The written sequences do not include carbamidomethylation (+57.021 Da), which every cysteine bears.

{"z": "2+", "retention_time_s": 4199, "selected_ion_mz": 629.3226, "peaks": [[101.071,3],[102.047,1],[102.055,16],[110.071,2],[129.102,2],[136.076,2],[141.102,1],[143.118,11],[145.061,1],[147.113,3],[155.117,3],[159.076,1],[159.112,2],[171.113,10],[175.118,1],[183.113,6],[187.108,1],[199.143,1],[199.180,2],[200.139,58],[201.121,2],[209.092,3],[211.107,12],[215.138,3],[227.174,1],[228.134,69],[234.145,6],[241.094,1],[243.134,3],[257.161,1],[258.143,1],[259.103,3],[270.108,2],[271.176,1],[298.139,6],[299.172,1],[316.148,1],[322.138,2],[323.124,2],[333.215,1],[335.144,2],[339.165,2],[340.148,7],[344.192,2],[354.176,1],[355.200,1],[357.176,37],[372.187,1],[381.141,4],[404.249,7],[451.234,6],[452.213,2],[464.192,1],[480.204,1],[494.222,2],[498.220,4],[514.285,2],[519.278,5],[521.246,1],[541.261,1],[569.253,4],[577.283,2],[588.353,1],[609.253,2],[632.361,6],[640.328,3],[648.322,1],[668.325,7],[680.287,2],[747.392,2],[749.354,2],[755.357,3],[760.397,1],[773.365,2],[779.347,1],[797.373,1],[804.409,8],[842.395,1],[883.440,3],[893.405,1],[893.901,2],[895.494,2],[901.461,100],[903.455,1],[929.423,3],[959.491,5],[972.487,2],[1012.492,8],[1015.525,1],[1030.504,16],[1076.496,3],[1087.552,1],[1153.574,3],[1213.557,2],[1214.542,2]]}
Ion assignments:
y1 +K 147.113
y2 +S 234.145
y3 +V 333.215
y4 +A 404.249
y5 +D 519.278
y6 +L 632.361
y7 +D 747.392
y8 +G 804.409
y9 +P 901.461
y9++ 451.234
y10 +E 1030.504
b2 +NL 228.134
b3 +E 357.176
y1-H2O 129.102
y10-H2O 1012.492
b2-NH3 211.107
b3-H2O 339.165
b3-NH3 340.148
b5-NH3 494.222
b6-NH3 609.253
a2 200.139
internal VS-CO 159.112
internal VS 187.108
internal LE-CO 215.138
internal LE 243.134
internal PGD 270.108
internal PGDLD 498.220
internal PGDLDA 569.253
immonium E 102.055
Matches:
  NLEPGDLDAVSK (tentative, 50%)
  NLEPGDIDAVSK (tentative, 50%)
Measured neutral mass: 1256.631 Da
Probable second peptide in the scan: VASGGGLSVTQDEVHFSGHAIECR (4+), giving b2 171.113, y1 175.118, b3 258.143, b5 372.187, y3 464.192, y7 842.395, y8 929.423, y9 1076.496, y10 1213.557

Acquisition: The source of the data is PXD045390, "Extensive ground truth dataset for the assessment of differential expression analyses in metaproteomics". Cleavage enzyme: trypsin. Fragmentation: HCD; instrument: Orbitrap Exploris 480.